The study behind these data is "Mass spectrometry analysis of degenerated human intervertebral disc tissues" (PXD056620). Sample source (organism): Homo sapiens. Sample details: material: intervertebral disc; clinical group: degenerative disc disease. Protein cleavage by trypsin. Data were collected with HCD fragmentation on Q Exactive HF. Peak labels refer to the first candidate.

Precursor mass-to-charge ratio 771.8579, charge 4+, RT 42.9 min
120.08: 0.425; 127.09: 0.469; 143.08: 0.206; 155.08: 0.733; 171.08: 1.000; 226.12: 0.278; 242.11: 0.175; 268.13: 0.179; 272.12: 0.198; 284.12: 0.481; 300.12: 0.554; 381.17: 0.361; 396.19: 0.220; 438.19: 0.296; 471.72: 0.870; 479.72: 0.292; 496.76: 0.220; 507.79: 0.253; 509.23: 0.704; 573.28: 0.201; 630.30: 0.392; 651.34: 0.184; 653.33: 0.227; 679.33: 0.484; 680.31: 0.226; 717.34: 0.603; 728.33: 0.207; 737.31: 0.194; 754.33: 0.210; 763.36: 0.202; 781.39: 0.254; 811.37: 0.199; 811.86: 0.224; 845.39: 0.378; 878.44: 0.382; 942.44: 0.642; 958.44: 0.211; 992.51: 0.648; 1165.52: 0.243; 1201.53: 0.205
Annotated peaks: y5 at 573.28; y6 at 630.30; y7 at 717.34; y9 at 845.39; y10 at 942.44; y10²⁺ at 471.72; y17²⁺ at 811.37; b8 at 679.33; y7-CH4SO at 653.33; y9-CH4SO at 781.39; y10-CH4SO at 878.44; y16-NH3²⁺ at 754.33; a8 at 651.34; PGA internal at 226.12; P(+15.99)GA internal at 242.11; P(+15.99)GP internal at 268.13; PGE internal at 284.12; GEP(+15.99) internal at 300.12; P(+15.99)GPP(+15.99) internal at 381.17; P(+15.99)GPQ internal at 396.19; imm F at 120.08; y17²⁺ isotope at 811.86
Likeliest peptide: GLP(+15.99)GPP(+15.99)GAP(+15.99)GPQGFQGPPGEP(+15.99)GEPGASGPM(+15.99)GPR - very weak, 30%